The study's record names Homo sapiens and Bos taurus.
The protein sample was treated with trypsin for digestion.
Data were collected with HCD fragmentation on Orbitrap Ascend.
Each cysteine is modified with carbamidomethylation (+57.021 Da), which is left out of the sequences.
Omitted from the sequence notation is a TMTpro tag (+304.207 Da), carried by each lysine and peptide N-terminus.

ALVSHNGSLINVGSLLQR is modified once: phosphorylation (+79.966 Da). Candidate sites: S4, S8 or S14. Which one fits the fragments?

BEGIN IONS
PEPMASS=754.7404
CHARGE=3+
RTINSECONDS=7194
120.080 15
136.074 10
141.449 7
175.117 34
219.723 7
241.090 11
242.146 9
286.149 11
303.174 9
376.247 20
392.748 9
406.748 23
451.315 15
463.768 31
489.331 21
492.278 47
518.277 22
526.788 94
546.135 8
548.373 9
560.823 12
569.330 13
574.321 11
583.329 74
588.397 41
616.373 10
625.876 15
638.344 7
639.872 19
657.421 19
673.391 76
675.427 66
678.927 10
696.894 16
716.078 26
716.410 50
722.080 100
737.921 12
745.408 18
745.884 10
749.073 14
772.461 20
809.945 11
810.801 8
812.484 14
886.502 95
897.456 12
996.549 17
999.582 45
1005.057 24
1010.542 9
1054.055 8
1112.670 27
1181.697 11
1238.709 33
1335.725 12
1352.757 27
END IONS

Position of the modification: S8. Written out: ALVSHNGS[Phospho]LINVGSLLQR. Judged by b6 2+ at 463.768, b7 2+ at 492.278 and b4 at 675.427, the fit is to S8 and not to S4. With the modification on S8 there is a fit to y6 at 673.391, y8 at 886.502 and y9 at 999.582; with it on S14 there is not.

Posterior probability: 99%
Peak identities:
175.117 → y1
303.174 → y2
616.373 → y5
673.391 → y6
772.461 → y7
886.502 → y8
999.582 → y9
1112.670 → y10
376.247 → b1
489.331 → b2
588.397 → b3
675.427 → b4
812.484 → b5
406.748 → b5 2+
463.768 → b6 2+
492.278 → b7 2+
745.884 → b11 2+
286.149 → y2-NH3
1181.697 → y11-H3PO4
1238.709 → y12-H3PO4
1352.757 → y13-H3PO4
745.408 → y14-H3PO4 2+
657.421 → b4-H2O
526.788 → b8-H3PO4 2+
583.329 → b9-H3PO4 2+
639.872 → b10-H3PO4 2+
696.894 → b11-H3PO4 2+
722.080 → parent-H3PO4 3+
749.073 → parent-NH3 3+
242.146 → int LQ